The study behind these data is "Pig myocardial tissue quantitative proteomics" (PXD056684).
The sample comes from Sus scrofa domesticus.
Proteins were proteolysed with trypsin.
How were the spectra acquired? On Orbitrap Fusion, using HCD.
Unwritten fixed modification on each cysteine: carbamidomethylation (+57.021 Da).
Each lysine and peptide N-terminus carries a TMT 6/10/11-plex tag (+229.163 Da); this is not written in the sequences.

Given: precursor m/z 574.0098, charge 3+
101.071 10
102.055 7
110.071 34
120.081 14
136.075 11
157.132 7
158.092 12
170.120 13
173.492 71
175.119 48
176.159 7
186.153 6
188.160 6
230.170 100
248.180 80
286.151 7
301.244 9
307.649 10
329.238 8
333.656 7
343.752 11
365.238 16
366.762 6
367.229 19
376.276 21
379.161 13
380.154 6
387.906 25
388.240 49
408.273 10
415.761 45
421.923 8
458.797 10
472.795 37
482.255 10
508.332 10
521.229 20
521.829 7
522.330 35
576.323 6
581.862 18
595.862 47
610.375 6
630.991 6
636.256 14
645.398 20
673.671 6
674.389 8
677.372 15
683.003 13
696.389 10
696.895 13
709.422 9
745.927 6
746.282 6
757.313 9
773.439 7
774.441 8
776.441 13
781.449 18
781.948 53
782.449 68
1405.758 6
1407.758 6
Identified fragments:
101.071 imm(Q)
102.055 imm(E)
120.081 imm(F)
158.092 y1-NH3
175.119 y1
230.170 intact tag
286.151 y2-NH3
301.244 a1
329.238 b1
343.752 b2^2
408.273 b3^2
472.795 b4^2
522.330 b5^2
595.862 b6^2
645.398 b7^2
677.372 y5
696.389 y9^2
696.895 y9^2 M+1
709.422 b8^2
776.441 y6
Top candidate: VKEEVFVQQR
Est. probability: 0.99
PTMs: only the fixed ones | Mass error: -0.5 ppm | Bond coverage: 9 of 9